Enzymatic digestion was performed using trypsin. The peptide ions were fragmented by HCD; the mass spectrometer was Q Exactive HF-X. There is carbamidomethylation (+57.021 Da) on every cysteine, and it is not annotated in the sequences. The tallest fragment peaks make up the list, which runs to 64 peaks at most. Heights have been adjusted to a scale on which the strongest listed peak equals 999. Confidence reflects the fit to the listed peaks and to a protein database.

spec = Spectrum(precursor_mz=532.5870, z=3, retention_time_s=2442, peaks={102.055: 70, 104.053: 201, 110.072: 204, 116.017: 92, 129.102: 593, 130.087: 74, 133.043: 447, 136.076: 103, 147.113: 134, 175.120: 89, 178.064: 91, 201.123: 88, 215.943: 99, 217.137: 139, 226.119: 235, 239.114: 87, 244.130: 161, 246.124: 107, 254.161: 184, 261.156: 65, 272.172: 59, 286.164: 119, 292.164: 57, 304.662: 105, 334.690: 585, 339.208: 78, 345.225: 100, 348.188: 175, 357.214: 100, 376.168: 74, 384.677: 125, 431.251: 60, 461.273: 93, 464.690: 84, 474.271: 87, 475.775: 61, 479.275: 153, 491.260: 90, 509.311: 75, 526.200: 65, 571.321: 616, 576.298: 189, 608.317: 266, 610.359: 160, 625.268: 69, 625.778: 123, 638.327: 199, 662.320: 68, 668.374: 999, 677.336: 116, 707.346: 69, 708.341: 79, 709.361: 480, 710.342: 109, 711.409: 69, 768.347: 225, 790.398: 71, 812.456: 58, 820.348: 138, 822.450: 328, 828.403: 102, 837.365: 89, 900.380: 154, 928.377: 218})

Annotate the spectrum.
y1 +R (175.12), y3 +LG (345.23), y4 +E (474.27), y5 +P (571.32), y5++ (286.16), y6 +P (668.37), y6++ (334.69), y7 +C (828.40), b2 +RP (254.16), b4 +PQ (479.28), b5 +E (608.32), b5++ (304.66), b6 +C (768.35), b6++ (384.68), b7 +C (928.38), b7++ (464.69), b6-NH3++ (376.17), a7 (900.38), E immonium (102.06), C(cam) immonium (133.04)

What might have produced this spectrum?
RPPQECCPPELGR
Confidence in the match: high, 99%

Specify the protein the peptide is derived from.
EMILIN-1 (Emilin1, Q99K41), residues 349 to 361.